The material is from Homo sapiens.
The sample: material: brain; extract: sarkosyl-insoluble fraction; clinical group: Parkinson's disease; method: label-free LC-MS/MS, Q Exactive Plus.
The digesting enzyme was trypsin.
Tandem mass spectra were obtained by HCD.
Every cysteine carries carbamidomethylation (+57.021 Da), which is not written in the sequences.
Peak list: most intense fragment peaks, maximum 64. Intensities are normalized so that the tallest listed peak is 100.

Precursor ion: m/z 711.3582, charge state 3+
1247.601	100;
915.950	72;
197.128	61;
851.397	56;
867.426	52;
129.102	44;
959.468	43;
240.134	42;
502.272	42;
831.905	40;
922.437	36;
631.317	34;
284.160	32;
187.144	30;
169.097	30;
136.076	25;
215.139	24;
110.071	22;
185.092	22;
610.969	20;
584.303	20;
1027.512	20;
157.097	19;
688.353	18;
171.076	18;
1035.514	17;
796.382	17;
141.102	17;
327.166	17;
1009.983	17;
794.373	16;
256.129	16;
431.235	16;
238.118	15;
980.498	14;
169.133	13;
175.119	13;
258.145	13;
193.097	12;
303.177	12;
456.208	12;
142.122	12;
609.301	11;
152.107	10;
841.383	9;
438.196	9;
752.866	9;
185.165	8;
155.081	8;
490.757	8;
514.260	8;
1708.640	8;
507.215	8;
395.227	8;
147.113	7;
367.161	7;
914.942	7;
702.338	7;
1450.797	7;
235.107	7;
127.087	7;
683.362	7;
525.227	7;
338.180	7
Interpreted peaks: 175.12 -> y1, 303.18 -> y3, 431.24 -> y4, 502.27 -> y5, 631.32 -> y6, 794.37 -> y7, 851.40 -> y8, 922.44 -> y9, 1035.51 -> y10, 1247.60 -> y12, 688.35 -> y13++, 752.87 -> y14++, 796.38 -> y15++, 831.91 -> y16++, 867.43 -> y17++, 915.95 -> y18++, 610.97 -> y18+++, 959.47 -> y19++, 1009.98 -> y20++, 215.14 -> b2, 197.13 -> b2-H2O, 284.16 -> b3-H2O, 187.14 -> a2, 141.10 -> PA-CO internal, 157.10 -> SP-CO internal, 169.10 -> PA internal, 185.09 -> SP internal, 238.12 -> SPA-H2O internal, 240.13 -> PAA internal, 256.13 -> SPA internal, 258.15 -> EK internal, 327.17 -> SPAA internal, 456.21 -> PAASE internal, 584.30 -> PAASEK internal, 136.08 -> imm(Y)
Call: LTSPAASEKPDLAGYEAQGAR (confidence 99%)
Mods: none
Formula: C91H146N26O33
Bonds covered: 18 of 20
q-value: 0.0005
From protein: G-protein-signaling modulator 1 (GPSM1, Q86YR5)
Residues: 385-405
Organism: Homo sapiens
Stretches of unproven order: P10-D11, G19-A20